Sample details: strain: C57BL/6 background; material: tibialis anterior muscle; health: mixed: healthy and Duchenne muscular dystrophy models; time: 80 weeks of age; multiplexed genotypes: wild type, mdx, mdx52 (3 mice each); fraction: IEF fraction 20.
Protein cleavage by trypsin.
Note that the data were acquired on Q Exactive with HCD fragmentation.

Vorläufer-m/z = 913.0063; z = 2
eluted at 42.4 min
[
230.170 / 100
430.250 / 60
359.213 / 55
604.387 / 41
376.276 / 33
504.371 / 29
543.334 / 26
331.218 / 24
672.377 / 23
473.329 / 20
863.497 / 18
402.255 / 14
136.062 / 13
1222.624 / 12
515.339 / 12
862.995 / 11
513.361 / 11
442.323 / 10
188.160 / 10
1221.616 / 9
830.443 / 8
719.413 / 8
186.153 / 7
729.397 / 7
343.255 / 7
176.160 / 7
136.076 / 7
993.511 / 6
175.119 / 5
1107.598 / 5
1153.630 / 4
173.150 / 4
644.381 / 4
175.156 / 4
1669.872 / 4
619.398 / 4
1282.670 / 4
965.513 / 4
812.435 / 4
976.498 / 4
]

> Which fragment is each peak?
376.276 [y(1) +K(tmt)], 604.387 [y(2) +K(succ)], 719.413 [y(3) +D], 1153.630 [y(7)], 1282.670 [y(8) +E], 359.213 [b(1) +(tmt)-E], 430.250 [b(2) +A], 543.334 [b(3) +I], 672.377 [b(4) +E], 729.397 [b(5) +G], 830.443 [b(6) +T], 993.511 [b(7) +Y], 1221.616 [b(9) +ID], 812.435 [b(6)-H2O], 331.218 [a(1)], 402.255 [a(2)], 515.339 [a(3)], 644.381 [a(4)], 965.513 [a(7)], 136.076 [immonium Y], 230.170 [intact tag], 1222.624 [b(9) iso1]

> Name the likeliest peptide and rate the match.
(tmt)-EAIEGTYIDK(succ)K(tmt) [0.90]

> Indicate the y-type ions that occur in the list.
y1, y2, y3, y7 and y8.

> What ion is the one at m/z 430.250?
m/z 430.250 corresponds to b(2), i.e. the first 2 residues (EA), charge 1+.